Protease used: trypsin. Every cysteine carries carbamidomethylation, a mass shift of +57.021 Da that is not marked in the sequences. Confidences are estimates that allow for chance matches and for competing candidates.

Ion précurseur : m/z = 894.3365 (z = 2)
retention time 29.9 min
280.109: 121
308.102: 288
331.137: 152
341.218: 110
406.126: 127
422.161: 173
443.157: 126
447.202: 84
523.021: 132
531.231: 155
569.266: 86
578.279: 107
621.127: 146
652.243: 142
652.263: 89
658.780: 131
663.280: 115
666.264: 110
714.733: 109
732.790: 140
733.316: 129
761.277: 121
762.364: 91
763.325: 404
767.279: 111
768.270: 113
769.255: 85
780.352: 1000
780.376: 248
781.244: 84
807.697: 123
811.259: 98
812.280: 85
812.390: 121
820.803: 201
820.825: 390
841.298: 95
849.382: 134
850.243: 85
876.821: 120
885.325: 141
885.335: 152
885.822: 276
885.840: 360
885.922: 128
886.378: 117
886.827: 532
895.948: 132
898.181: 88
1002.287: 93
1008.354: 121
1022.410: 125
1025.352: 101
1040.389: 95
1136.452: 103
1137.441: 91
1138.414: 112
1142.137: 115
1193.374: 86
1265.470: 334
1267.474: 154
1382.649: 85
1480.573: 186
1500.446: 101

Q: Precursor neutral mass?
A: The value is 1786.658 Da, the product of (m/z − 1.00728) and 2.

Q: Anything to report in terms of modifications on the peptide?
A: Yes, this peptide has phosphorylation on Y11.

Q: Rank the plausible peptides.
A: FCNTEDEETMY(+79.97)LR, high

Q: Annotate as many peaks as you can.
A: {"a_2": 280.109, "b_2": 308.102, "y_3": 531.231, "b_5": 652.243, "y_5": 763.325, "b_6": 767.279, "y_12-NH3^2+": 812.280, "y_12^2+": 820.803, "precursor-H2O^2+": 885.335, "precursor-NH3^2+": 885.822, "b_8": 1025.352, "y_8": 1136.452, "y_9": 1265.470, "y_11": 1480.573, "b_11": 1500.446}

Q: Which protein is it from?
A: STING ER exit protein (STEEP1, Q9H5V9), residues 68 to 80.